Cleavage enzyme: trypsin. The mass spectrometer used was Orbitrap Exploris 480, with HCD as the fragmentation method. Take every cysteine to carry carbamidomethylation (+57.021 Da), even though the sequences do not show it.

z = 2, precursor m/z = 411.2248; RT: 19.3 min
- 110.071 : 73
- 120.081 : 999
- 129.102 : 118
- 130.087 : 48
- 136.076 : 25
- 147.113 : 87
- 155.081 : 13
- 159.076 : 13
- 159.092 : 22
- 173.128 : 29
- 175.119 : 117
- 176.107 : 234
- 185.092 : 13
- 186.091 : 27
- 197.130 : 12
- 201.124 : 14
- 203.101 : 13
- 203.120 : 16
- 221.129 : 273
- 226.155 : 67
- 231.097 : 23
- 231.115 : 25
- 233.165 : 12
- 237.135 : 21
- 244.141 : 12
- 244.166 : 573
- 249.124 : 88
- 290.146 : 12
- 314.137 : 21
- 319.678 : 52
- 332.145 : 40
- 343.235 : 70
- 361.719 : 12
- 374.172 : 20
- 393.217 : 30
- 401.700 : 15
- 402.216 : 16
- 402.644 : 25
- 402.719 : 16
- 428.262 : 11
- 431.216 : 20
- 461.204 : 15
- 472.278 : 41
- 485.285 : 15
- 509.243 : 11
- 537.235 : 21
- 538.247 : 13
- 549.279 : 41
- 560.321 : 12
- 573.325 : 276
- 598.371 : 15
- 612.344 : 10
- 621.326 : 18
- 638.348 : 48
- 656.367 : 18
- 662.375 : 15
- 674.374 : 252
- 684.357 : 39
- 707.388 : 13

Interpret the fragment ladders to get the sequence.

Since the precursor at m/z 411.2248 has charge 2+, its neutral mass is 820.435 Da.

y series, reading in from the C-terminus, initial value water plus a proton (19.018):
y1 147.113: +128.095 = K
y2 244.166: +97.053 = P
y3 343.235: +99.069 = V
y4 472.278: +129.043 = E
y5 573.325: +101.047 = T
y6 674.374: +101.049 = T
Delta (MH+ - last y): 147.07 = F

Matched peptide: FTTEVPK. Calculated mass: 820.433 Da.

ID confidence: confident, 99%
Peaks accounted for:
y1+ +K: 147.11
y2+ +P: 244.17
y3+ +V: 343.24
y4+ +E: 472.28
y5+ +T: 573.33
y6+ +T: 674.37
b2+ +FT: 249.12
y1-H2O+: 129.10
y1-NH3+: 130.09
y2-H2O+: 226.16
y6-H2O+: 656.37
b2-H2O+: 231.12
b4-H2O+: 461.20
a2+: 221.13
parent-H2O++: 402.22
int(VP): 197.13
int(TE): 231.10
int(TTE-H2O): 314.14
int(TTE): 332.15
int(TTEV): 431.22
imm. F: 120.08
parent-H2O++ 13C: 402.72